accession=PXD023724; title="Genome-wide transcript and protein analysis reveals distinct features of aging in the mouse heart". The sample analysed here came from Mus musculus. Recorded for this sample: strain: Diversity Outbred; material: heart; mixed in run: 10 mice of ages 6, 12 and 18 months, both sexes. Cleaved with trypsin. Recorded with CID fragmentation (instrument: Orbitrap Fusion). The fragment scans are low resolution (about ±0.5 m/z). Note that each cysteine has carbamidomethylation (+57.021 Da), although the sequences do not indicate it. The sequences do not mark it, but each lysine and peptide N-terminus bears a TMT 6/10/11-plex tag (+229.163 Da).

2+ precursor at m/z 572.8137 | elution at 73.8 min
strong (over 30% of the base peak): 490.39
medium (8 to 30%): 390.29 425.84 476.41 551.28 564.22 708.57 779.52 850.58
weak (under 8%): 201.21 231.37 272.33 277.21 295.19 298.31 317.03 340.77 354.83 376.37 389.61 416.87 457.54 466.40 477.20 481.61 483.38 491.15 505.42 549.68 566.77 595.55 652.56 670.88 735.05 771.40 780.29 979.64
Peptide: VHELAAEF 0.99
Modifications: only the fixed ones | Monoisotopic mass: 1143.6127 Da | Precursor error: +0.1 ppm | Bonds covered: 5 of 7 | Observed mass: 1143.613 Da | Order not fixed by the main ion series: V1-H2, E3-L4
Matched peaks:
b7^2 490.39
parent-H2O^2 564.22
b6^2 425.84
b5^2 390.29
b6 850.58
b5 779.52
b4 708.57
y2-H2O 277.21
b4^2 354.83
y2 295.19
b7 979.64
b2 466.40